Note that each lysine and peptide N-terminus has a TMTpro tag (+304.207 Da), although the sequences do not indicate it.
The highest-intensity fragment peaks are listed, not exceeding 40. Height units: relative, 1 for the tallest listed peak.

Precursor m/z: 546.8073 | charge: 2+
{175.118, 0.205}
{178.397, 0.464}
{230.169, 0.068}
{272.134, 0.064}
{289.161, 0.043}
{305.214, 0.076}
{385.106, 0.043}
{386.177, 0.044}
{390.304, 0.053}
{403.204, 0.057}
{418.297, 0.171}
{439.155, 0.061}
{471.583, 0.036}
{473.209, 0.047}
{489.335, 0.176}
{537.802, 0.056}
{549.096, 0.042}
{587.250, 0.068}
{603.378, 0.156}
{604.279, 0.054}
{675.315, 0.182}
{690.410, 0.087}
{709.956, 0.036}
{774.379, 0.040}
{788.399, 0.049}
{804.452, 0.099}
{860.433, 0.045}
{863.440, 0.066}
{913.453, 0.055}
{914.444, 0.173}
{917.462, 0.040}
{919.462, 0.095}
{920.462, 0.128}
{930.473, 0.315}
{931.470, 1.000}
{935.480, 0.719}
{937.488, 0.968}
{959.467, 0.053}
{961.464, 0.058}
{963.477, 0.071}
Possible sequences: {"LANSNNR": 0.99}
Precursor mass error: -0.7 ppm
Backbone bonds with an ion: 6 of 6
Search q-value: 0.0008
Source protein: Pre-mRNA-processing protein 45 (PRP45, P28004)
Position in protein: 82-88
Taxon: Saccharomyces cerevisiae
Precursor neutral mass: 1091.600 Da
Stretches of unproven order: none
Fragment annotation:
{175.118, 0.205} y1
{178.397, 0.464} ?
{230.169, 0.068} ?
{272.134, 0.064} y2-NH3
{289.161, 0.043} y2
{305.214, 0.076} whole tag
{385.106, 0.043} ?
{386.177, 0.044} y3-NH3
{390.304, 0.053} a1
{403.204, 0.057} y3
{418.297, 0.171} b1
{439.155, 0.061} ?
{471.583, 0.036} ?
{473.209, 0.047} y4-NH3
{489.335, 0.176} b2
{537.802, 0.056} prec-H2O 2+
{549.096, 0.042} ?
{587.250, 0.068} y5-NH3
{603.378, 0.156} b3
{604.279, 0.054} y5
{675.315, 0.182} y6
{690.410, 0.087} b4
{709.956, 0.036} ?
{774.379, 0.040} ?
{788.399, 0.049} ?
{804.452, 0.099} b5
{860.433, 0.045} ?
{863.440, 0.066} ?
{913.453, 0.055} ?
{914.444, 0.173} ?
{917.462, 0.040} ?
{919.462, 0.095} ?
{920.462, 0.128} ?
{930.473, 0.315} ?
{931.470, 1.000} ?
{935.480, 0.719} ?
{937.488, 0.968} ?
{959.467, 0.053} ?
{961.464, 0.058} ?
{963.477, 0.071} ?

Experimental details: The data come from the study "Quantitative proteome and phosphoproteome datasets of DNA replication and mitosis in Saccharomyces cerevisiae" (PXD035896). The sample material stems from Saccharomyces cerevisiae. The sample: strain: W303; material: cells; genotype: wild type; medium: YEPD (yeast extract, peptone, glucose); method: TMT isobaric labelling. Enzymatic digestion was performed using trypsin. Fragmentation used: HCD.